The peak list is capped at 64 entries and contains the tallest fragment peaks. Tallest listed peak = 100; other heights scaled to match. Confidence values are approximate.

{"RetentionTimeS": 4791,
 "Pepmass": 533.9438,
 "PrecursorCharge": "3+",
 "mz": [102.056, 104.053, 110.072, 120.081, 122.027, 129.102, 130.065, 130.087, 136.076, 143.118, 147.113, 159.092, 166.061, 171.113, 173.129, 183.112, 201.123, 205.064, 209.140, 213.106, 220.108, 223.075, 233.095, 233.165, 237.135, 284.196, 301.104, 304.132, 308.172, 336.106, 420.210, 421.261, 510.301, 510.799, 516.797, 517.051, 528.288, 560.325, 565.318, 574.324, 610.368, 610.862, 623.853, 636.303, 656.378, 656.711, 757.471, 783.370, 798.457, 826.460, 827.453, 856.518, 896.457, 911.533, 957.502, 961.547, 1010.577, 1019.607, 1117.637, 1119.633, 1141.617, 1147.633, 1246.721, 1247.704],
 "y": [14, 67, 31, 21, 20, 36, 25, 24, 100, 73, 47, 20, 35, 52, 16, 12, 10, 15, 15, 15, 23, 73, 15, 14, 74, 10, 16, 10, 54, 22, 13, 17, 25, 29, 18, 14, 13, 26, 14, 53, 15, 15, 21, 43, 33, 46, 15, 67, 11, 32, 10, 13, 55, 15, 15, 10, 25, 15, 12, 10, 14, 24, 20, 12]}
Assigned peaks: y1 at 122.027; y2 at 223.075; b2 at 237.135; b3 at 308.172; b4 at 421.261; b9 at 961.547; b10 at 1147.633; b10 2+ at 574.324; b11 at 1246.721; b11 2+ at 623.853; y2-H2O at 205.064; y3-H2O at 336.106; b8-H2O at 856.518; b10-H2O 2+ at 565.318; a2 at 209.140; Imm-M at 104.053; Imm-H at 110.072; Imm-W at 159.092
Peptide call: VHAIPLRSSWVMTC
Confidence: secure, 99%
Modified residues: none
Theoretical neutral mass: 1598.8061 Da
Precursor mass error: +2.1 ppm
Share of listed intensity explained: 33%
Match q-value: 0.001
Termini: one end was not made by the enzyme

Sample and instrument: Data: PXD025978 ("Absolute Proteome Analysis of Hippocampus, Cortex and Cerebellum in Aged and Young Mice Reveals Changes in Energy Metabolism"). The specimen is from Mus musculus. Recorded for this sample: strain: C57BL/10J; extract: SDS lysate, MED FASP LysC and trypsin digest. Digest: trypsin. Setup: Q Exactive HF, HCD.